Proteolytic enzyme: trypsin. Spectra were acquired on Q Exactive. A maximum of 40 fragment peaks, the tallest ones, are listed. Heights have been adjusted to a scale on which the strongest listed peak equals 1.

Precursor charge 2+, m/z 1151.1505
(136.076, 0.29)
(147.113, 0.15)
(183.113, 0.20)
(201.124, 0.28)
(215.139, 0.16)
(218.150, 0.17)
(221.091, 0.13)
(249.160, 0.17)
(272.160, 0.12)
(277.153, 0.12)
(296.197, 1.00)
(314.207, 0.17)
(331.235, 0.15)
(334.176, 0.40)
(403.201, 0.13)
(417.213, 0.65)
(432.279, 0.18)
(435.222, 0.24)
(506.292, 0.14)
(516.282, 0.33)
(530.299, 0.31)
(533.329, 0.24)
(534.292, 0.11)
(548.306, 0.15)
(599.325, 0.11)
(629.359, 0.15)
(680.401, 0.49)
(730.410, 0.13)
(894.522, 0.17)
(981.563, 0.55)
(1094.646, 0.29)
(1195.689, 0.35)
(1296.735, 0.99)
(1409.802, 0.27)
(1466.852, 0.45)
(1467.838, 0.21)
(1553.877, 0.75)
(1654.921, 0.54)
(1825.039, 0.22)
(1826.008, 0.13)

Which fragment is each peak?
y1 +K at 147.113, y2 +A at 218.150, y3 +L at 331.235, y4 +T at 432.279, y5 +T at 533.329, y6 +F at 680.401, y8 +TI at 894.522, y9 +S at 981.563, y10 +L at 1094.646, y11 +T at 1195.689, y12 +T at 1296.735, y14 +GL at 1466.852, y15 +S at 1553.877, y16 +T at 1654.921, y18 +GL at 1825.039, b2 +VT at 201.124, b3 +I at 314.207, b5 +YG at 534.292, b2-H2O at 183.113, b3-H2O at 296.197, b5-H2O at 516.282, b6-H2O at 629.359, b7-H2O at 730.410, internal TI at 215.139, internal YG at 221.091, internal IY-CO at 249.160, internal GLT at 272.160, internal IY at 277.153, internal IYG at 334.176, internal TIYG at 435.222, imm. Y at 136.076

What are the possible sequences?
VTIYGLTSGLTTLSTIFTTLAK 99%

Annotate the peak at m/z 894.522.
It is y8 at m/z 894.522: the last 8 residues (TIFTTLAK), charge 1+.

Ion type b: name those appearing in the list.
b2, b3 and b5.